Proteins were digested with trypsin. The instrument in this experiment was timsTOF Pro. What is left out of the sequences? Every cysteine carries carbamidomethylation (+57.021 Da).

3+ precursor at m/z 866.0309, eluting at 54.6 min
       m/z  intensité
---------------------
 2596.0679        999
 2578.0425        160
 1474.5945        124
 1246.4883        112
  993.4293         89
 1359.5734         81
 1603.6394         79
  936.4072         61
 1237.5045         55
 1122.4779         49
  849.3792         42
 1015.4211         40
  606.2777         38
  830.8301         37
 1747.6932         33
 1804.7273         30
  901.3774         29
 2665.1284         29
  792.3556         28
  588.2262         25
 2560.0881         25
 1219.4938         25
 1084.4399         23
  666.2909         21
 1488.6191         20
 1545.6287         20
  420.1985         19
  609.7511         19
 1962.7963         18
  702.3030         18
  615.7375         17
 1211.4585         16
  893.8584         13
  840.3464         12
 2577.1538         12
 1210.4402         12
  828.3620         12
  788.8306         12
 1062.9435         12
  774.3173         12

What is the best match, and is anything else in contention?
DNDKYHQNCALDEGSGWWMNR
Estimated confidence: near certain, 99%

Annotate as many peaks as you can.
mz,ion
420.1985,y3
588.2262,b9 2+
606.2777,y4
702.3030,y12-H2O 2+
792.3556,y5
830.8301,b14 2+
849.3792,y6
893.8584,b16-H2O 2+
901.3774,b7
936.4072,y7
993.4293,y8
1015.4211,b8
1122.4779,y9
1219.4938,y10-H2O
1237.5045,y10
1246.4883,b10
1359.5734,b11
1474.5945,b12
1603.6394,b13
1747.6932,b15
1804.7273,b16
2596.0679,p

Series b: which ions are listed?
b7, b8, b9, b10, b11, b12, b13, b14, b15 and b16.

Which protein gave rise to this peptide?
Fibrinogen gamma chain (A0A8C1W632, Cyprinus carpio), residues 325 to 345; number of other genes with the same peptide: 5.

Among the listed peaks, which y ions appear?
y3, y4, y5, y6, y7, y8, y9 and y10.

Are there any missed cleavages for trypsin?
1 in total, after K4.